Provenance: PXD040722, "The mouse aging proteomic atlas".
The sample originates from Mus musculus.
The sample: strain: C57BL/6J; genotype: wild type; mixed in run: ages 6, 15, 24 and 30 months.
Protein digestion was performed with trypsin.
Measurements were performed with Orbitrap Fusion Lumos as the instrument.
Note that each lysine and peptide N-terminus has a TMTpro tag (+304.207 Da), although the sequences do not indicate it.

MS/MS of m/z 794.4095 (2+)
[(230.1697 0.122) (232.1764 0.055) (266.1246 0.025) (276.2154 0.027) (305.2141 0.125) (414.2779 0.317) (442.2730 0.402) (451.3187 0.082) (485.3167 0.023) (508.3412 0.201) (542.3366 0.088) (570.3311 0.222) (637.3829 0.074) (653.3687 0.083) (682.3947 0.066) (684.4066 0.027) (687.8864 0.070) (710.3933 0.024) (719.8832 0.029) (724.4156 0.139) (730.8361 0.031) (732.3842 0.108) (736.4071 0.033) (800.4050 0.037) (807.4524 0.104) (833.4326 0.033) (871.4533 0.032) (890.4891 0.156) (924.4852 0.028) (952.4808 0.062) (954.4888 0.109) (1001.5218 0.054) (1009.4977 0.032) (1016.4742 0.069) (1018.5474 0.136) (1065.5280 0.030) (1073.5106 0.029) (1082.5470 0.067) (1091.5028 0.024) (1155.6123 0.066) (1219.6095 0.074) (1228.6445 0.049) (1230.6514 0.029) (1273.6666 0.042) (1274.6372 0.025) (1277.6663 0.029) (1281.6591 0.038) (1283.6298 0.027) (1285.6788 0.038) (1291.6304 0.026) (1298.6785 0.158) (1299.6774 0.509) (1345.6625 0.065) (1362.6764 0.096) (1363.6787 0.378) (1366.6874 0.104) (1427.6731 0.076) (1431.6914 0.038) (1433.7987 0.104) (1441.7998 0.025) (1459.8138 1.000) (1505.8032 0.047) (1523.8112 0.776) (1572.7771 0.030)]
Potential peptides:
* HQM(ox)M(ox)SEGK, 0.99
Elemental formula: C53[13C]14H112N14[15N]4O21S2
Calculated monoisotopic mass: 1586.8042 Da
Share of listed intensity explained: 30%
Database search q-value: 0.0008
Protein: Titin (Ttn, A2ASS6)
Location: 14746-14753
Protein's organism: Mus musculus
Matched peaks:
* 442.27 = b1
* 414.28 = a1
* 570.33 = b2
* 508.34 = y2
* 724.42 = y4
* 305.21 = intact tag
* 954.49 = y6-64
* 807.45 = y5-64
* 542.34 = a2
* 653.37 = b3-64
* 451.32 = y1
* 637.38 = y3
* 1016.47 = b6-64
* 1082.55 = y7-64
* 800.41 = b4-64
* 871.45 = y5